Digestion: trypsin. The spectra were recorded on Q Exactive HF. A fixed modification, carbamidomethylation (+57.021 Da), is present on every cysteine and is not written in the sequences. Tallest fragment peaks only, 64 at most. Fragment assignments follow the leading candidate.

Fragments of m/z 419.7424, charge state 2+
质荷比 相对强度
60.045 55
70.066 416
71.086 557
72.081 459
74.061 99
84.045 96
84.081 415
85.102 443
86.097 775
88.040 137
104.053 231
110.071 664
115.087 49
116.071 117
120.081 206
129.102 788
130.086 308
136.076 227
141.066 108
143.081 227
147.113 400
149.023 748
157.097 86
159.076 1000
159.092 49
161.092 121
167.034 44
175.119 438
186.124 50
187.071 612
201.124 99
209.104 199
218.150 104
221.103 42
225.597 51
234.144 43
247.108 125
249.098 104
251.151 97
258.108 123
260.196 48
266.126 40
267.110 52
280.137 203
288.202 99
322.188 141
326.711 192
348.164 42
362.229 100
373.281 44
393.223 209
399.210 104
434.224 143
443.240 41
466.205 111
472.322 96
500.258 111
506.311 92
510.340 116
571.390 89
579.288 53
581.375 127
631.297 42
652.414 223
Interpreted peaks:
159.076 a2
129.102 y1-H2O
86.097 imm(L/I)
110.071 imm(H)
187.071 b2
84.081 imm(K-NH3)
147.113 y1
130.086 y1-NH3
652.414 y6
393.223 int. AAHI
326.711 y6²⁺
322.188 int. AHI
88.040 a1
581.375 y5
258.108 b3
510.340 y4
466.205 b5
362.229 y7²⁺
579.288 b6
260.196 y2
373.281 y3
Interpretation: DAAAHILK
How sure: 0.99
Next best: none in contention
Mods: none
Formula: C37H63N11O11
Precursor mass error: -0.7 ppm
Bond coverage: 7 of 7
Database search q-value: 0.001
Precursor neutral mass: 837.470 Da